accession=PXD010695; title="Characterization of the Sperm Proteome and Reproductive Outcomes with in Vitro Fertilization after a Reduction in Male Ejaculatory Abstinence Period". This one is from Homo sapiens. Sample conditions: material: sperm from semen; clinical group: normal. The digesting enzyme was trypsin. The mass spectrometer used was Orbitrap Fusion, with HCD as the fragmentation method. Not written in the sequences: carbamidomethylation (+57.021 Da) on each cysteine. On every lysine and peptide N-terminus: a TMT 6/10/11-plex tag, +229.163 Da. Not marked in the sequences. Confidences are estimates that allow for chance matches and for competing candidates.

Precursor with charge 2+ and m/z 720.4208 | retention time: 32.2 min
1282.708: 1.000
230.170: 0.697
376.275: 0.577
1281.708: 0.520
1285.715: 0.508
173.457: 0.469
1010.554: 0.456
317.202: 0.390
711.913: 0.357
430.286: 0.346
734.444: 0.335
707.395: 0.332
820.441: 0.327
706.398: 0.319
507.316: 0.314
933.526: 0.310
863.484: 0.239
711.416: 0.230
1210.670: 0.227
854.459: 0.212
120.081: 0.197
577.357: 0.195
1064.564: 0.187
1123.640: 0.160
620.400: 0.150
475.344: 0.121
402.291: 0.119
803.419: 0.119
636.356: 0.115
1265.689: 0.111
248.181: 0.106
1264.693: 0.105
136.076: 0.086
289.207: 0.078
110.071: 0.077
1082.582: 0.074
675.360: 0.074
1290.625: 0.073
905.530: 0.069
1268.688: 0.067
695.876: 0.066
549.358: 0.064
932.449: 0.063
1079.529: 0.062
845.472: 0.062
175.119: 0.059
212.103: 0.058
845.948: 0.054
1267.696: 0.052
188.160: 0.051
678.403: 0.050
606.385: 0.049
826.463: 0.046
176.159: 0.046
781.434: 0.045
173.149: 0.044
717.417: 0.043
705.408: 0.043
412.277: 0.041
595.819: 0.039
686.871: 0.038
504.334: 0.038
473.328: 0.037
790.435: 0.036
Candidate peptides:
  SIFENLMK, 99%
Mods: only the fixed ones | Formula: C60[13C]8H112N12[15N]2O17S | Calculated mass: 1438.8260 Da | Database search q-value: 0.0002 | Taxon: Homo sapiens | Neutral mass: 1438.827 Da | Residues the ladder does not order: none
What each peak is: y1 at 376.275 | y2 at 507.316 | y3 at 620.400 | y4 at 734.444 | y5 at 863.484 | y6 at 1010.554 | y7 at 1123.640 | b1 at 317.202 | b2 at 430.286 | b3 at 577.357 | b4 at 706.398 | b5 at 820.441 | b6 at 933.526 | b7 at 1064.564 | y4-NH3 at 717.417 | y5-H2O at 845.472 | b2-H2O at 412.277 | b5-NH3 at 803.419 | a1 at 289.207 | a2 at 402.291 | a3 at 549.358 | a4 at 678.403 | a6 at 905.530 | p-H2O^2 at 711.416 | p-NH3^2 at 711.913 | Imm-F at 120.081 | cleaved tag at 230.170